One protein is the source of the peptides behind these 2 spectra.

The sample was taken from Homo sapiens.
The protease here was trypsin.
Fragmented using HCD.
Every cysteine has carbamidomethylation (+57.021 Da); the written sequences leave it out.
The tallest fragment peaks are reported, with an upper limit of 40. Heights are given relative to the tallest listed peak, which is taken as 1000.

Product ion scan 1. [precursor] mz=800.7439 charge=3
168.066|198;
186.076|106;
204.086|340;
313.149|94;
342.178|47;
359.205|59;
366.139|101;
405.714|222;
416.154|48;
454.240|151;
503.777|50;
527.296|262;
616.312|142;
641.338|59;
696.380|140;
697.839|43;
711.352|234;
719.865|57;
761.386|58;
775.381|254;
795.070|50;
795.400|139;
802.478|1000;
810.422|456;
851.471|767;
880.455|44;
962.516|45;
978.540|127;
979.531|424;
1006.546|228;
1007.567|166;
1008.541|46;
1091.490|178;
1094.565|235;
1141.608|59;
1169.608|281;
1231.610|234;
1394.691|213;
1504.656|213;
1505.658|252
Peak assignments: 359.205: y(3), 527.296: y(5), 641.338: y(6), 851.471: y(8), 979.531: y(9), 1094.565: y(10), 1231.610: y(11), 616.312: y(11)++, 1394.691: y(12), 697.839: y(12)++, 696.380: b(7), 810.422: b(8), 405.714: b(8)++, 454.240: b(9)++, 1006.546: b(10), 503.777: b(10)++, 1169.608: b(11), 711.352: b(13)++, 775.381: b(14)++, 880.455: b(16)++, 342.178: y(3)-NH3, 962.516: y(9)-NH3, 1141.608: a(11), 795.070: precursor-NH3+++, 313.149: internal PAGS, 416.154: internal YHN(+0.98)
Sequences that fit:
1. RPAGSVQNPVYHN(+0.98)QPLNPAPSR: firm

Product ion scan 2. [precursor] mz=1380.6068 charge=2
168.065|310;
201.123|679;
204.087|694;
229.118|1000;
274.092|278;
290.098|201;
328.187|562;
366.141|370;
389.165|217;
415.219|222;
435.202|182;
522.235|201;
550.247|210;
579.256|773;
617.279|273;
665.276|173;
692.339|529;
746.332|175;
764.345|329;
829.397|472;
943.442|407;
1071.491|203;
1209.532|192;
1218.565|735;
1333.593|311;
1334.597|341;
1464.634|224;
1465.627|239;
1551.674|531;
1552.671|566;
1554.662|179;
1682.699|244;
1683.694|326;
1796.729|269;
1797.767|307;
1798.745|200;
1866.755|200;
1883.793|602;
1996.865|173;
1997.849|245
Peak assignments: 435.202: y(3), 522.235: y(4), 579.256: y(5), 692.339: y(6), 829.397: y(7), 943.442: y(8), 1071.491: y(9), 1218.565: y(10), 1333.593: y(11), 1464.634: y(12), 1551.674: y(13), 1682.699: y(14), 1796.729: y(15), 1883.793: y(16), 1996.865: y(17), 229.118: b(2), 328.187: b(3), 415.219: b(4), 617.279: b(6), 764.345: b(7), 1209.532: b(11), 1866.755: y(16)-NH3, 746.332: b(7)-H2O, 201.123: a(2), 290.098: internal SSD, 389.165: internal VSSD, 1334.597: y(11) isotope, 1465.627: y(12) isotope, 1552.671: y(13) isotope, 1683.694: y(14) isotope
Sequences that fit:
1. DIVSSDFLSNMSMDFQNHLGSCQK: firm

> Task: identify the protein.
Epidermal growth factor receptor (EGFR, P00533).

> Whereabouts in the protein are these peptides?
DIVSSDFLSNMSMDFQNHLGSCQK (166-189), RPAGSVQNPVYHNQPLNPAPSR (1100-1121).

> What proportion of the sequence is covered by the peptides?
Sequence coverage is 4% (46 of 1210 residues).